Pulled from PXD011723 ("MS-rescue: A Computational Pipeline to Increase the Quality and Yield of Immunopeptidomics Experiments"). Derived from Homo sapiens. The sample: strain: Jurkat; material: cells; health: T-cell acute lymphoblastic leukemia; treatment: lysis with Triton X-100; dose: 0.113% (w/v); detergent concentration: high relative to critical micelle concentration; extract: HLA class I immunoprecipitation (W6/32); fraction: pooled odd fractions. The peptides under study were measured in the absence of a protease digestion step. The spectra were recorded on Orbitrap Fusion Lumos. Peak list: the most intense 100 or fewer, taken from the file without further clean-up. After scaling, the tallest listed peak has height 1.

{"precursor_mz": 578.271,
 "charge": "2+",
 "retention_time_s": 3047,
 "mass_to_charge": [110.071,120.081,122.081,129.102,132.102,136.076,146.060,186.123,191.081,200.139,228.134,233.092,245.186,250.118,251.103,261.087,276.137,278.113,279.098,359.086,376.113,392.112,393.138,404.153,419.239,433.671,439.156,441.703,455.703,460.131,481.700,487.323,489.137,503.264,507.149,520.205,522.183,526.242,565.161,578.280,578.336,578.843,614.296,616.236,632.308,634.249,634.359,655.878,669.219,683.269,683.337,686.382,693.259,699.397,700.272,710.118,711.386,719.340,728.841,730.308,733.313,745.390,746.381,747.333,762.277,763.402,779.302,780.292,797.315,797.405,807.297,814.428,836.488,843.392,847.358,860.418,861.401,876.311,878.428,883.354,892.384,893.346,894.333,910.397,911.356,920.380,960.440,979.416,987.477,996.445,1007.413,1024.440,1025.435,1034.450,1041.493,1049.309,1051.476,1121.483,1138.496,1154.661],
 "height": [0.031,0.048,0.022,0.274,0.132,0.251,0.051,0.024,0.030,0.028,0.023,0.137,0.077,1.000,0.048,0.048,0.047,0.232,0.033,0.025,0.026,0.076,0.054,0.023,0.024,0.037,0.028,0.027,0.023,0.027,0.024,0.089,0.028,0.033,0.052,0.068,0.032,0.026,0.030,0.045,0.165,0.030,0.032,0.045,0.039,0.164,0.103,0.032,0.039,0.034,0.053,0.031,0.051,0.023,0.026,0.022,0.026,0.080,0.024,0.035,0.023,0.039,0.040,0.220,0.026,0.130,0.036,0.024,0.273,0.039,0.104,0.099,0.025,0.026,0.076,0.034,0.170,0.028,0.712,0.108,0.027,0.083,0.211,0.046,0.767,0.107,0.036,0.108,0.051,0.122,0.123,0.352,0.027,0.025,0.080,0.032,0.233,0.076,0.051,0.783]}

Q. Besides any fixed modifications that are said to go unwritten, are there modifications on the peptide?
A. Yes. Mods: oxidation on M5.

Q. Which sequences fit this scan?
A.
1. NYDEM[Oxidation]KNLL, very strong, 99%

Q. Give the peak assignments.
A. 250.12 (a2), 911.36 (b7), 878.43 (y7), 1024.44 (b8), 797.32 (b6), 136.08 (imm. Y), 278.11 (b2), 894.33 (b7-NH3), 861.40 (y7-NH3), 132.10 (y1), 763.40 (y6), 1007.41 (b8-NH3), 996.45 (a8), 634.36 (y5), 814.43 (y7-CH4SO), 487.32 (y4), 893.35 (b7-H2O), 1041.49 (y8), 245.19 (y2), 847.36 (b7-CH4SO), 392.11 (int(DEM[Oxidation])), 520.21 (int(DEM[Oxidation]K)), 393.14 (b3), 251.10 (int(YD-CO)), 261.09 (b2-NH3), 276.14 (int(M[Oxidation]K)), 746.38 (y6-NH3), 745.39 (y6-H2O), 669.22 (b5), 779.30 (b6-H2O), 960.44 (b8-CH4SO), 860.42 (y7-H2O), 503.26 (int(M[Oxidation]KNL)), 279.10 (int(YD)), 522.18 (b4), 200.14 (int(NL-CO)), 1025.44 (b8 iso1), 376.11 (b3-NH3), 780.29 (b6-NH3), 228.13 (int(NL)), 733.31 (b6-CH4SO)

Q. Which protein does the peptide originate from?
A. AF4/FMR2 family member 2 (AFF2, P51816), residues 77 to 85.

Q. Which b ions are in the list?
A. b2, b3, b4, b5, b6, b7 and b8.

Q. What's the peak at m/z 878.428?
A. For m/z 878.428, the assignment is y7: the last 7 residues (DEMKNLL), charge 1+.

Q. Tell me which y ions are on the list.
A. y1, y2, y4, y5, y6, y7 and y8.